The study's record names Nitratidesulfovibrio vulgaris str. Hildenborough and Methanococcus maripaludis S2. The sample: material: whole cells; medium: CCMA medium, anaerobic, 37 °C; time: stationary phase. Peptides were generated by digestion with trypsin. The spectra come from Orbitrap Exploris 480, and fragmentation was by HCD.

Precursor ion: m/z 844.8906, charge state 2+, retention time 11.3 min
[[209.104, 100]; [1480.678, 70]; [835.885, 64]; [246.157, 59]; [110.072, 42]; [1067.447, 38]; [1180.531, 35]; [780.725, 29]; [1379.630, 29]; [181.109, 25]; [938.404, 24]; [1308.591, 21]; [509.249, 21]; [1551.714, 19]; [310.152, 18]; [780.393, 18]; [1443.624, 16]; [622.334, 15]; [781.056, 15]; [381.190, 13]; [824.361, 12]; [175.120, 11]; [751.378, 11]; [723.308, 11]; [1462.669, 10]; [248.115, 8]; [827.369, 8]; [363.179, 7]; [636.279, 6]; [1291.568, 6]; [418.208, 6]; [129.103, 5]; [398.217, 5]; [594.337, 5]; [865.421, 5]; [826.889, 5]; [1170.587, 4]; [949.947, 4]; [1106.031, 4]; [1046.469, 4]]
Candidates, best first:
- HATAQLENTSSMGDAR (prob. 99%)
Precursor mass error: +4.9 ppm | Explained intensity: 86% | Protein match: Large ribosomal subunit protein uL29 (rpmC, Q72CH2) | Observed mass: 1687.767 Da | Order taken from the database: S11-M12, G13-D14
Marked peaks: Imm-H = 110.072; y1 = 175.120; a2 = 181.109; b2 = 209.104; y2 = 246.157; b3 = 310.152; b4-H2O = 363.179; b4 = 381.190; y4 = 418.208; b5 = 509.249; a6 = 594.337; b6 = 622.334; y6 = 636.279; y7 = 723.308; b7 = 751.378; y8 = 824.361; parent-H2O^2 = 835.885; b8 = 865.421; y9 = 938.404; y10 = 1067.447; y11 = 1180.531; y12-NH3 = 1291.568; y12 = 1308.591; y13 = 1379.630; b14 = 1443.624; y14-H2O = 1462.669; y14 = 1480.678; y15 = 1551.714